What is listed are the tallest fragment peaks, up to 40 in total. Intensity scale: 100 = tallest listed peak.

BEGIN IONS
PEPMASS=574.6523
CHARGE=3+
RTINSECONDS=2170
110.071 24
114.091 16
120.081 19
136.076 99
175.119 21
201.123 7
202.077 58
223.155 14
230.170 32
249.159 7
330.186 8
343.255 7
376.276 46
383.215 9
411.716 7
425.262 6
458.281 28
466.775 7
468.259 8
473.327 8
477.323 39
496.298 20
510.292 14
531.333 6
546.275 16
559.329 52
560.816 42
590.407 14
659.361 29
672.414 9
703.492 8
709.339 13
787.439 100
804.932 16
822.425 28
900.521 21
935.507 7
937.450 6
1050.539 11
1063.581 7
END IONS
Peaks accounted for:
y3+: 425.26
y4+: 496.30
y5+: 659.36
y5++: 330.19
y6+: 822.43
y6++: 411.72
y7+: 935.51
y7++: 468.26
y8+: 1050.54
b1+: 343.26
b2+: 458.28
b3+: 559.33
b4+: 672.41
b5+: 787.44
b6+: 900.52
b7+: 1063.58
y1-H2O+: 114.09
a3+: 531.33
immonium H: 110.07
immonium Y: 136.08
cleaved tag: 230.17
Hits:
  (tmt)-IDTIDLYYAHRI - 0.99
PTMs: a TMT 6/10/11-plex tag on the N-terminus
Calculated monoisotopic mass: 1720.9351 Da
Precursor error: -0.0 ppm
Matched intensity: 59%
Bonds covered: 9 of 11
Protein: Aldo/keto reductase (AOB46_01210, A0A0N0IXZ9)
Order not shown by the fragments: H10-I12

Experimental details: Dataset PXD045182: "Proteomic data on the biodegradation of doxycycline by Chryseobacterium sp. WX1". Material from Chryseobacterium sp. P567 was analysed. Peptides were generated by digestion with trypsin. Peptides were fragmented with HCD and the spectra were recorded on Orbitrap Exploris 480.